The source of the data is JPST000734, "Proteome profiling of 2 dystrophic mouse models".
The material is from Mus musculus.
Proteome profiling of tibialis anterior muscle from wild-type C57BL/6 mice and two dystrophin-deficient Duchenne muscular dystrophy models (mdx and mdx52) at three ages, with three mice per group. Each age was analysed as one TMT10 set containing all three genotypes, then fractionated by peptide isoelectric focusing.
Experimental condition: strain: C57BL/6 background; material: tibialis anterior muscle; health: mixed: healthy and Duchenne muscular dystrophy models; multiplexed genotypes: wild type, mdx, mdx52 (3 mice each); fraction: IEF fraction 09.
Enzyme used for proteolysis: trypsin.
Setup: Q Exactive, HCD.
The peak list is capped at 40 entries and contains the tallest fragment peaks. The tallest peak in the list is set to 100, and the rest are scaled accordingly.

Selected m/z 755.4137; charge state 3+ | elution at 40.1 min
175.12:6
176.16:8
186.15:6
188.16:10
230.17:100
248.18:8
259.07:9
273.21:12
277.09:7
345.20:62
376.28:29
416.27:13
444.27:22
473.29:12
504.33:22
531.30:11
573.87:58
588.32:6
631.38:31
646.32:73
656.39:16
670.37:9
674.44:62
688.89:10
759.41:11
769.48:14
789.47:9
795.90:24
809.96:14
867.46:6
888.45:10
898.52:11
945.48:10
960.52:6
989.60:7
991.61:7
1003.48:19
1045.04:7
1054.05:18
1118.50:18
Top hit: [TMT6plex]-DVSDIEDDK[TMT6plex]DGIQK[TMT6plex] - very high
PTMs: a TMT 6/10/11-plex tag on the N-terminus, a TMT 6/10/11-plex tag on K9 and a TMT 6/10/11-plex tag on K14 | Calculated mass: 2263.2152 Da | Precursor error: +1.8 ppm | Matched intensity: 78% | Bonds covered: 12 of 13 | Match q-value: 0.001 | Protein: Hexokinase-2 (Hk2, O08528) | Position in protein: 338-351 | Taxon: Mus musculus | Measured neutral mass: 2263.219 Da | Order not fixed by the main ion series: G11-I12
Matched peaks:
m/z 230.17: intact tag
m/z 646.32: b4
m/z 674.44: y4
m/z 345.20: b1
m/z 573.87: y6++
m/z 631.38: y7++
m/z 376.28: y1
m/z 795.90: b10++
m/z 504.33: y2
m/z 444.27: b2
m/z 1003.48: b7
m/z 1118.50: b8
m/z 809.96: y10++
m/z 416.27: a2
m/z 473.29: internal DK[TMT6plex]
m/z 531.30: b3
m/z 759.41: b5
m/z 888.45: b6
m/z 688.89: y8++
m/z 789.47: y5
m/z 588.32: internal DDK[TMT6plex]
m/z 960.52: y13++